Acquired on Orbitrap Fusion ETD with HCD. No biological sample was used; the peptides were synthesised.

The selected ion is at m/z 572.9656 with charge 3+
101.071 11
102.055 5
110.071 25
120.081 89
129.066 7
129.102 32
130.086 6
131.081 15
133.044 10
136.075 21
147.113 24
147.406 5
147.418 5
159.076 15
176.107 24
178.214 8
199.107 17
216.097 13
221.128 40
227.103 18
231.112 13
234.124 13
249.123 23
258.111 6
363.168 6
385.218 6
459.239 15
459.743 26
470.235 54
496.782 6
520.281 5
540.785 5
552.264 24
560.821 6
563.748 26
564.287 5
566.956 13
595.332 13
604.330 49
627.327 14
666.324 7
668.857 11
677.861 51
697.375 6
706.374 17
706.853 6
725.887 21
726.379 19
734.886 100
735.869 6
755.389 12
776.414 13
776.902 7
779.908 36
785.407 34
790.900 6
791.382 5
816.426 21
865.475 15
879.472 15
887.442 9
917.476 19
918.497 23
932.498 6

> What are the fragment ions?
mz,ion
147.113,y1
385.218,y3
879.472,y8
496.782,y9(2+)
560.821,y10(2+)
604.330,y11(2+)
677.861,y12(2+)
734.886,y13(2+)
785.407,y14(2+)
249.123,b2
363.168,b3
129.102,y1-H2O
130.086,y1-NH3
595.332,y11-H2O(2+)
668.857,y12-H2O(2+)
725.887,y13-H2O(2+)
726.379,y13-NH3(2+)
776.414,y14-H2O(2+)
231.112,b2-H2O
221.128,a2
566.956,p-H2O(3+)
131.081,int SA-CO
159.076,int SA
216.097,int TN
101.071,Imm-Q
110.071,Imm-H
120.081,Imm-F

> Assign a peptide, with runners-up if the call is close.
FTNFSQLSAHAKTHK - 99%

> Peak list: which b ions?
b2 and b3.